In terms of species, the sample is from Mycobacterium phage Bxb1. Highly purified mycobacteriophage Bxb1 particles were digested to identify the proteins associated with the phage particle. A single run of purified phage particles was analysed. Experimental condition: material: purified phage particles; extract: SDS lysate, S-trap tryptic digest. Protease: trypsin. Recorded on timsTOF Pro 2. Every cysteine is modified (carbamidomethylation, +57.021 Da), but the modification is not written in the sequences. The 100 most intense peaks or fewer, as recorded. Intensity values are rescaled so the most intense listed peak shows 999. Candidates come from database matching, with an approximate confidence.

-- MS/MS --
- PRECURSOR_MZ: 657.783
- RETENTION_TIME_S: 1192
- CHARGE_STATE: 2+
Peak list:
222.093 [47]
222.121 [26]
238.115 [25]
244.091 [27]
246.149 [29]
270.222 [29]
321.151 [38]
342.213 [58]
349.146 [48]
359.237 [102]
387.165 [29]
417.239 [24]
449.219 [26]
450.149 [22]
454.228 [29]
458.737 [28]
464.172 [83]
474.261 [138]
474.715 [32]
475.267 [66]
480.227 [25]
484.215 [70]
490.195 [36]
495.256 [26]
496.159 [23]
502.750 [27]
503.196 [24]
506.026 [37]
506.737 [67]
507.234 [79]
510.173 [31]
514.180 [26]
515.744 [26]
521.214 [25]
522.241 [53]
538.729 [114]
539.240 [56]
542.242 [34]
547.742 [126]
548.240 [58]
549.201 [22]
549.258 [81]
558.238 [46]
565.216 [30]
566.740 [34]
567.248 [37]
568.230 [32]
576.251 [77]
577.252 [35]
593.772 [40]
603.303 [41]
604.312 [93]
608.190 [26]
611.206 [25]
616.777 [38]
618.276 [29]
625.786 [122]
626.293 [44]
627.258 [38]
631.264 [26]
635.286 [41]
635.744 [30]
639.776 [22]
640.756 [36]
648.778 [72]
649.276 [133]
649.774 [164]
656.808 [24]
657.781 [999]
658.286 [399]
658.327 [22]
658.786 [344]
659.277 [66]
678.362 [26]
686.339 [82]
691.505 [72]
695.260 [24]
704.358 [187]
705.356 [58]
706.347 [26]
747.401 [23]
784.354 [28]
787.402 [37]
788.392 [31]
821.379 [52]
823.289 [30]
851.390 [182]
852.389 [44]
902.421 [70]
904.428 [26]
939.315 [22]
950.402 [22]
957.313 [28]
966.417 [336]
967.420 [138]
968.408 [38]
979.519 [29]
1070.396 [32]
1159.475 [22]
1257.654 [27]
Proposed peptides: {"YGQDM[Oxidation]TEDIAR": "very strong"}
PTMs: oxidation on M5
Elemental formula: C53H83N15O22S
Theoretical neutral mass: 1313.5558 Da
Matched intensity: 63%
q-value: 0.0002
Source protein: Minor tail protein (29, Q9B092)
Taxon: Mycobacterium phage
Observed mass: 1313.551 Da
Order not fixed by the main ion series: A10-R11
What each peak is: parent++ (657.781), parent++ isotope (658.286), parent++ 2nd isotope (658.786), y8 (966.417), y6 (704.358), y7 (851.390), parent-NH3++ isotope (649.774), y4 (474.261), y8 isotope (967.420), parent-NH3++ (649.276), y9++ (547.742), y9-H2O++ (538.729), y3 (359.237), b4 (464.172), y6-H2O (686.339), y10++ (576.251), parent-H2O++ (648.778), y4 isotope (475.267), y3-NH3 (342.213), y9++ isotope (548.240), y6 isotope (705.356), b3 (349.146), y7 isotope (852.389), y5 (603.303), a3 (321.151), y10-H2O++ (567.248), y8-H2O++ (474.715), b7-H2O (823.289), y2 (246.149), internal QD (244.091), b5 (611.206), b8-NH3 (939.315)